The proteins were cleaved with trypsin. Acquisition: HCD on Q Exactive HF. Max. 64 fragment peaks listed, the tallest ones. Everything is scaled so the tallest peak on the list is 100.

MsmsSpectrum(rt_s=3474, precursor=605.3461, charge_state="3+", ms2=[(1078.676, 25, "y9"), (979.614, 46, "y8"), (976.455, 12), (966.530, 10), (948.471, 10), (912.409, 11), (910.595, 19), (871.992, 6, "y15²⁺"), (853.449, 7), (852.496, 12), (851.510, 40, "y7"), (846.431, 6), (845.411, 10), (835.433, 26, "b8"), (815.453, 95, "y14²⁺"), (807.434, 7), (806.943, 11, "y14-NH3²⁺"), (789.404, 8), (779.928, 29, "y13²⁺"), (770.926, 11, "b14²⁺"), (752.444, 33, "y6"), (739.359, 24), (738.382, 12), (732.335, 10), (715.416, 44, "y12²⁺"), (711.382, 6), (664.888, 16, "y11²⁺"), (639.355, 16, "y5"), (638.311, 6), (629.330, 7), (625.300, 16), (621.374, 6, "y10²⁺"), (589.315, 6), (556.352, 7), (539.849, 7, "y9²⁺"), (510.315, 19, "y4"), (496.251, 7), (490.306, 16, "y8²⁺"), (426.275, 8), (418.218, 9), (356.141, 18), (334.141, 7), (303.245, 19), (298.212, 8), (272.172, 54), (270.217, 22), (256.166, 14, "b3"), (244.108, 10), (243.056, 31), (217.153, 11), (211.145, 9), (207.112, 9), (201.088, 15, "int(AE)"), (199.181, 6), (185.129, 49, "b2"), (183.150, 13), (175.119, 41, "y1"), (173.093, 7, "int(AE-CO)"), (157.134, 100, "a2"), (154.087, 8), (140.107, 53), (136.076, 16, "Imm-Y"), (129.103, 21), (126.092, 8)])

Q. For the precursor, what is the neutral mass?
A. M = (m/z − 1.00728) × 3 = 1813.016 Da.

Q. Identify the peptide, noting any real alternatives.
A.
- ALAETSYVKVLEHVVR	0.99

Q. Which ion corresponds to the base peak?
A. The ion observed at m/z 157.134 is a2. It represents the first 2 residues (AL), charge 1+, minus CO.

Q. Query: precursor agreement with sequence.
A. The m/z should be 605.3439 in theory, so the error is +3.7 ppm.

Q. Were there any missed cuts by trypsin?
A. Cleavage did not occur after K9; the total is 1.